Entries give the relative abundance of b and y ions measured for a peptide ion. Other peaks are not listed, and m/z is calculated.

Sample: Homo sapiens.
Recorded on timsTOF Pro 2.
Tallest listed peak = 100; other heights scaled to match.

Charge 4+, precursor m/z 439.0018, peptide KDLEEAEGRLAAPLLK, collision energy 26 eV
260.197,60 = y2
357.213,45 = b3
469.811,100 = y9 2+
470.334,54 = y4
486.256,56 = b4
534.332,100 = y10 2+

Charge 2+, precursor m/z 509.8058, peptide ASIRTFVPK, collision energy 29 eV
244.166,18 = y2
428.262,15 = b4
529.309,16 = b5
591.350,7 = y5
676.378,18 = b6
747.451,30 = y6
775.446,100 = b7
860.535,22 = y7
947.567,19 = y8

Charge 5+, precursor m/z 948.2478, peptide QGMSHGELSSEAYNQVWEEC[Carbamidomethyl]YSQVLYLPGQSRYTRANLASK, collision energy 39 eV
572.240,59 = b11 2+
607.759,76 = b12 2+
689.291,61 = b13 2+
727.283,31 = b7
746.312,69 = b14 2+
774.916,61 = y14 2+
810.341,97 = b15 2+
831.458,74 = y15 2+
859.876,100 = b16 2+
927.399,50 = b9
952.915,73 = b17 2+
969.531,70 = y17 2+
1019.066,51 = y18 2+
1081.958,60 = b19 2+
1208.143,38 = y21 2+
1214.511,30 = b12
1352.679,54 = y23 2+
1510.240,42 = y25 2+

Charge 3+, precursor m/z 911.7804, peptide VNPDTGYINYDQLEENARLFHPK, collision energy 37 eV
527.246,29 = b5
741.397,37 = y12 2+
747.331,27 = b7
860.415,33 = b8
880.442,40 = y14 2+
974.458,35 = b9
994.005,49 = y16 2+
1075.537,28 = y17 2+
1104.048,100 = y18 2+
1154.572,9 = y19 2+
1252.548,27 = b11
1260.611,35 = y21 2+

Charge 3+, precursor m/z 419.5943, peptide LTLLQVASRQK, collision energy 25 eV
465.280,48 = y8 2+
518.305,58 = y4
521.822,57 = y9 2+
569.366,70 = b5
572.346,75 = y10 2+
589.342,100 = y5
688.410,91 = y6
816.469,59 = y7
929.553,23 = y8

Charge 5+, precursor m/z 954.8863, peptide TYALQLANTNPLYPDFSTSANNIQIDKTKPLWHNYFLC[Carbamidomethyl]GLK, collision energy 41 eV
265.118,85 = b2
336.155,72 = b3
449.239,36 = b4
577.298,51 = b5
590.333,24 = y5
669.327,28 = y10 2+
690.382,16 = b6
737.401,26 = y6
761.419,46 = b7
875.462,25 = b8
976.510,47 = b9
1010.527,100 = y16 2+
1090.553,7 = b10
1131.099,37 = y18 2+
1151.567,60 = y9
1187.605,36 = b11
1300.690,20 = b12
1301.684,43 = y21 2+
1380.718,56 = y23 2+
1463.753,15 = b13

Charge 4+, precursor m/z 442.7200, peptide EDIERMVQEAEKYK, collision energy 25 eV
438.271,100 = y3
563.284,29 = y9 2+
567.314,70 = y4
638.351,85 = y5
643.305,68 = b5
767.393,47 = y6
774.345,65 = b6
873.413,73 = b7
895.452,64 = y7

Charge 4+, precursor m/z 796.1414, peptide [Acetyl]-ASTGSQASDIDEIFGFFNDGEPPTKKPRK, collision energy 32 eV
446.188,92 = b5
476.309,97 = y8 2+
645.284,92 = b7
757.410,80 = y13 2+
757.504,29 = y6
830.944,77 = y14 2+
847.343,36 = b9
859.455,46 = y15 2+
932.989,100 = y16 2+
951.610,81 = y8
960.427,51 = b10
1054.052,66 = y18 2+
1075.454,60 = b11
1168.108,66 = y20 2+
1204.496,55 = b12
1225.621,77 = y21 2+
1269.137,73 = y22 2+
1304.656,52 = y23 2+
1317.580,45 = b13

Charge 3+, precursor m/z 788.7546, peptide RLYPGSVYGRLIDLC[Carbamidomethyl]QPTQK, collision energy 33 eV
473.272,87 = y4
674.362,43 = b6
745.909,67 = b13 2+
773.430,67 = b7
802.451,72 = b14 2+
874.445,45 = y7
882.467,67 = b15 2+
946.496,65 = b16 2+
993.515,95 = b9
1045.546,69 = b18 2+
1048.036,100 = y18 2+

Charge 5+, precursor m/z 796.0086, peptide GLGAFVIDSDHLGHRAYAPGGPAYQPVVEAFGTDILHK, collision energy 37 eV
228.134,100 = b3
284.172,58 = y2
299.171,33 = b4
363.711,47 = y6 2+
397.256,20 = y3
446.240,25 = b5
510.340,42 = y4
545.308,36 = b6
615.330,50 = y11 2+
625.367,47 = y5
713.390,93 = y13 2+
726.414,32 = y6
777.420,85 = y14 2+
783.436,33 = y7
788.405,14 = b15 2+
930.504,67 = y8
940.974,27 = b18 2+
942.996,43 = y17 2+
975.478,25 = b10
989.500,76 = b19 2+
1001.541,44 = y9
1046.522,51 = b21 2+
1048.544,17 = y20 2+
1095.048,42 = b22 2+
1130.567,17 = b23 2+
1130.584,31 = y10
1212.098,21 = b24 2+
1225.621,27 = b12
1229.652,48 = y11
1276.127,26 = b25 2+
1328.721,26 = y12
1425.774,24 = y13
1558.789,11 = y29 2+

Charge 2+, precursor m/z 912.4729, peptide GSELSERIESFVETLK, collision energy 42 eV
361.245,73 = y3
490.287,78 = y4
589.356,80 = y5
823.456,90 = y7
952.499,61 = y8
1001.490,100 = b9
1235.590,71 = b11
1334.659,48 = b12
1463.701,89 = b13
1564.749,31 = b14
1677.833,19 = b15

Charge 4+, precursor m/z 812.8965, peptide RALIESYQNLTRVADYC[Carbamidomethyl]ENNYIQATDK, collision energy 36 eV
341.230,30 = b3
363.187,15 = y3
417.229,52 = b7 2+
419.719,48 = y7 2+
434.225,38 = y4
454.314,3 = b4
481.259,39 = b8 2+
533.762,25 = y9 2+
538.280,46 = b9 2+
562.283,48 = y5
583.356,25 = b5
594.822,34 = b10 2+
598.283,17 = y10 2+
645.346,34 = b11 2+
670.388,29 = b6
675.367,58 = y6
723.397,17 = b12 2+
808.449,96 = b14 2+
833.452,17 = b7
838.430,100 = y7
865.963,80 = b15 2+
947.495,70 = b16 2+
952.473,16 = y8
961.510,24 = b8
980.447,20 = y16 2+
1027.510,24 = b17 2+
1030.971,38 = y17 2+
1066.516,30 = y9
1075.553,23 = b9
1087.513,31 = y18 2+
1092.031,29 = b18 2+
1144.534,16 = y19 2+
1149.053,17 = b19 2+
1195.559,22 = y10
1206.074,20 = b20 2+
1208.563,20 = y20 2+
1408.177,20 = b23 2+

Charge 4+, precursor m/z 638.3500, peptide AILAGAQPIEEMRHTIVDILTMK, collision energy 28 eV
298.213,100 = b3
426.271,55 = b5
517.302,93 = y9 2+
605.369,35 = y5
625.367,39 = b7
720.396,55 = y6
793.923,58 = y13 2+
819.464,51 = y7
858.445,30 = y14 2+
932.549,47 = y8
963.513,44 = y16 2+
964.546,56 = b10
1027.542,40 = y17 2+

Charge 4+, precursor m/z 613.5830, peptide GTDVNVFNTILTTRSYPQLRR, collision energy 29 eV
274.103,64 = b3
487.215,20 = b5
639.357,84 = y10 2+
695.899,80 = y11 2+
752.441,83 = y12 2+
859.987,71 = y14 2+
933.521,100 = y15 2+
1040.077,48 = y17 2+